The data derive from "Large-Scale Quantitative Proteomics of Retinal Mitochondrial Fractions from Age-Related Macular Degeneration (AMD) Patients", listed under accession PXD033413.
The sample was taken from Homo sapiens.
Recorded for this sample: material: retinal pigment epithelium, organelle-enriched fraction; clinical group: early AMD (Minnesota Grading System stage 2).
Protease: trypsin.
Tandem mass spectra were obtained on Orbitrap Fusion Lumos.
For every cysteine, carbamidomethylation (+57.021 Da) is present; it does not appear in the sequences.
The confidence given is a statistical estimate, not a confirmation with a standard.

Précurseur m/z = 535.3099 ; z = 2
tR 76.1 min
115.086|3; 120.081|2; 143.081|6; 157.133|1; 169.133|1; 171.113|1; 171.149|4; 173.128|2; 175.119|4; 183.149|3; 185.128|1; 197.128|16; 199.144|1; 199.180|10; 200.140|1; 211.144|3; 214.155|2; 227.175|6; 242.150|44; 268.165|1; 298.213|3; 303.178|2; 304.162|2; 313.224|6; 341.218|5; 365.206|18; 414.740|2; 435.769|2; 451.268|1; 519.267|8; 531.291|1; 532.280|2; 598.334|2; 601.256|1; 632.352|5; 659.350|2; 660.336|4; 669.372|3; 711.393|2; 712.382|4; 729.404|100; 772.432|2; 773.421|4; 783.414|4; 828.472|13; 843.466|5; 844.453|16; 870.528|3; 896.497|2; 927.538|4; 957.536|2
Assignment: AAVVPLGTWR
ID confidence: secure, 99%
Mods: none
Chemical formula: C50H80N14O12
Precursor error: -2.6 ppm
Cleavages seen: 6 of 9
Species: Homo sapiens
Stretches of unproven order: G7-W9
Labelled peaks: 115.086 is a2, 143.081 is b2, 169.133 is internal-VP-CO, 171.113 is internal-AV, 171.149 is internal-VV-CO, 175.119 is y1, 183.149 is internal-PL-CO, 197.128 is internal-VP, 199.144 is internal-VV, 211.144 is internal-PL, 214.155 is a3, 242.150 is b3, 268.165 is internal-PLG, 313.224 is a4, 341.218 is b4, 365.206 is y6^2+, 414.740 is y7^2+, 519.267 is y4, 632.352 is y5, 711.393 is y6-H2O, 712.382 is y6-NH3, 729.404 is y6, 828.472 is y7, 927.538 is y8
Probable co-eluting peptide: LLALQLDQR (2+), giving 227.175 is b2, 298.213 is b3, 303.178 is y2, 531.291 is y4, 659.350 is y5, 772.432 is y6, 843.466 is y7